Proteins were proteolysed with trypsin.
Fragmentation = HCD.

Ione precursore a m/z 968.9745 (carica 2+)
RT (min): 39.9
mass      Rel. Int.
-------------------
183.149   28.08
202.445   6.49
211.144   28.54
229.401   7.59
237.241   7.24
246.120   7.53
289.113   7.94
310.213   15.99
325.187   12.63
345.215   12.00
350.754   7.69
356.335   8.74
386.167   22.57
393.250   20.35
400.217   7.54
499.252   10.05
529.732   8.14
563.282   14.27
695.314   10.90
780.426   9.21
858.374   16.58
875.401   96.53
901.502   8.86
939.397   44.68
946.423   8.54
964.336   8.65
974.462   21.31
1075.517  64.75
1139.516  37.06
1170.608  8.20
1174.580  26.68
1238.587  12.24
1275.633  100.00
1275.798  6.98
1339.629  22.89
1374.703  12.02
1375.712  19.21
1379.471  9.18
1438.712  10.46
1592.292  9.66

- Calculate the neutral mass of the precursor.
  From (m/z − 1.00728) × 2 we get 1935.934 Da.

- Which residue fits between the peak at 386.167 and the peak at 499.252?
  They sit 113.085 apart, and that matches leucine or isoleucine (L/I) (residue mass 113.084).

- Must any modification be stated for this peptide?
  Yes, modified as follows: oxidation on M12.

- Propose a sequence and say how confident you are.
  SSNPLVTVTVPM(ox)YNNER
Match probability: 99%

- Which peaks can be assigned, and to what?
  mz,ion
289.11,b3
310.21,int. PLV
325.19,int. NPL
386.17,b4
499.25,b5
695.31,y5
780.43,b8-H2O
875.40,y7-CH4SO
939.40,y7
1075.52,y9-CH4SO
1139.52,y9
1174.58,y10-CH4SO
1238.59,y10
1275.63,y11-CH4SO
1339.63,y11
1374.70,y12-CH4SO
1375.71,y12-CH4SO M+1
1438.71,y12

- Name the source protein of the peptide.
  Glycosyl transferase (CT0919, Q8KDX5), residues 4 to 20.

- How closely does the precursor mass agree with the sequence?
  Calc. m/z 968.9753, error -0.8 ppm.

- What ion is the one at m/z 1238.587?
  m/z 1238.587 corresponds to y10, i.e. the last 10 residues (VTVPMYNNER), charge 1+.